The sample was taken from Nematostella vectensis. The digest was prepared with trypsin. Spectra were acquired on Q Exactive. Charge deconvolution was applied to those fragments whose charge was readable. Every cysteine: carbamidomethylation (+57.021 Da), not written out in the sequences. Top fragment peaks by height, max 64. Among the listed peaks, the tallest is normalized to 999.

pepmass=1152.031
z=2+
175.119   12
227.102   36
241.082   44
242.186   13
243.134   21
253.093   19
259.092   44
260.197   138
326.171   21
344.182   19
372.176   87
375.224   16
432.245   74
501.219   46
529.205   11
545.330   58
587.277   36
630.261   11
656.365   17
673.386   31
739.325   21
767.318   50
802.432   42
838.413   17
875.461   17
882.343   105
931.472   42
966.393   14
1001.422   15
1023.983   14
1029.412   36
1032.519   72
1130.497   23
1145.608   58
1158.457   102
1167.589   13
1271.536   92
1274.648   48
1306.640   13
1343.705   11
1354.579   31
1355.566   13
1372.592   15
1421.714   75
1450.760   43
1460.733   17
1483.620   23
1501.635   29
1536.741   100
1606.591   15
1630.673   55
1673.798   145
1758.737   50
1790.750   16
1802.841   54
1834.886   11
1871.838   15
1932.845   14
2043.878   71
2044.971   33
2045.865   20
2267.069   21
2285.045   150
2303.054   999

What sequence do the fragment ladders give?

Precursor m/z 1152.031, charge 2+, neutral mass 2302.047 Da.

y series, C-terminal end first, starting from the mass of water plus a proton (19.018):
y2 260.197: +241.179 = a mass that would fit K + L/I
y3 375.224: +115.027 = D
y4 432.245: +57.021 = G
y5 545.330: +113.085 = L/I
y6 673.386: +128.056 = Q
y7 802.432: +129.046 = E
y8 931.472: +129.040 = E
y9 1032.519: +101.047 = T
y10 1145.608: +113.089 = L/I
y11 1274.648: +129.040 = E
y12 1421.714: +147.066 = F
y13 1536.741: +115.027 = D
y14 1673.798: +137.057 = H
y15 1802.841: +129.043 = E
y17 2044.971: +242.130 = a mass that would fit E + L/I, or K + N
Step from the final y ion to the whole peptide (MH+): 258.08 = a mass that would fit E + E

Start at 1.007 (a proton) and follow the b series from the N-terminus:
b2 259.092: +258.085 = a mass that would fit E + E
b3 372.176: +113.084 = L/I
b4 501.219: +129.043 = E
b5 630.261: +129.042 = E
b6 767.318: +137.057 = H
b7 882.343: +115.025 = D
b8 1029.412: +147.069 = F
b9 1158.457: +129.045 = E
b10 1271.536: +113.079 = L/I
b11 1372.592: +101.056 = T
b12 1501.635: +129.043 = E
b13 1630.673: +129.038 = E
b14 1758.737: +128.064 = Q
b(n) 2043.878: +285.141 = a mass that would fit E + R, or V + W
End of the b ladder to MH+ - H2O: 241.17 = a mass that would fit K + L/I

From these steps alone: {258.085}LEEHDFELTEEQLGD{241.179}. Mass does not tell L from I, so L stands for either.

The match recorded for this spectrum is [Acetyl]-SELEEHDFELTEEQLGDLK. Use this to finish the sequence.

- [Acetyl]-SE: calculated 258.085, observed 258.085
- LK: calculated 241.179, observed 241.179
Calculated mass 2302.049 Da; observed 2302.047 Da.

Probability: 99%
Identified fragments: b2-H2O = 241.082, y2-H2O = 242.186, internal EL = 243.134, internal HD = 253.093, b2 = 259.092, y2 = 260.197, a3 = 344.182, b3 = 372.176, y3 = 375.224, y4 = 432.245, b4 = 501.219, internal EHDF = 529.205, y5 = 545.330, b5 = 630.261, y6-NH3 = 656.365, y6 = 673.386, a6 = 739.325, b6 = 767.318, y7 = 802.432, b7 = 882.343, y8 = 931.472, a8 = 1001.422, b8 = 1029.412, y9 = 1032.519, y10 = 1145.608, b9 = 1158.457, b10 = 1271.536, y11 = 1274.648, b11-H2O = 1354.579, b11 = 1372.592, y12 = 1421.714, b12-H2O = 1483.620, b12 = 1501.635, y13 = 1536.741, b13 = 1630.673, y14 = 1673.798, b14 = 1758.737, y15 = 1802.841, b17 = 2043.878, y17 = 2044.971, p = 2303.054